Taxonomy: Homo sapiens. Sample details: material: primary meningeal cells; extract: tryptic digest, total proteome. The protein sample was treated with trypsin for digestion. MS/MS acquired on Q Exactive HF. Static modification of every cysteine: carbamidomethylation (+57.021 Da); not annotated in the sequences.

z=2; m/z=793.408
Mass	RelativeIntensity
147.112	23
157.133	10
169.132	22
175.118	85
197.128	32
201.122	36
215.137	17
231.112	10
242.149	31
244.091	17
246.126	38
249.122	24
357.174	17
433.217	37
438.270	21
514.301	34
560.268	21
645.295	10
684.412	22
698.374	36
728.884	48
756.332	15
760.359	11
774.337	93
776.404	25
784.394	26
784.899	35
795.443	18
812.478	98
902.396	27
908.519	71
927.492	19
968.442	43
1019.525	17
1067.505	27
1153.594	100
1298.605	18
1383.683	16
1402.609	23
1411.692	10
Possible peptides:
1) EFRPEDQPWLLR 99%
Elemental formula: C73H108N20O20 | Monoisotopic mass: 1584.8049 Da | Bond coverage: 7 of 11 | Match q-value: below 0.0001 | From protein: General transcription factor IIF subunit 1 (GTF2F1, P35269) | Position in protein: 90-101 | Species: Homo sapiens
Explained peaks:
y1 175.118
internal DQ 244.091
a2 249.122
b3 433.217
y5 684.412
y11²⁺ 728.884
b6-H2O 756.332
b6 774.337
precursor-H2O²⁺ 784.394
precursor-NH3²⁺ 784.899
y6-NH3 795.443
y6 812.478
b7 902.396
y7 927.492
y9 1153.594
b10 1298.605
b11 1411.692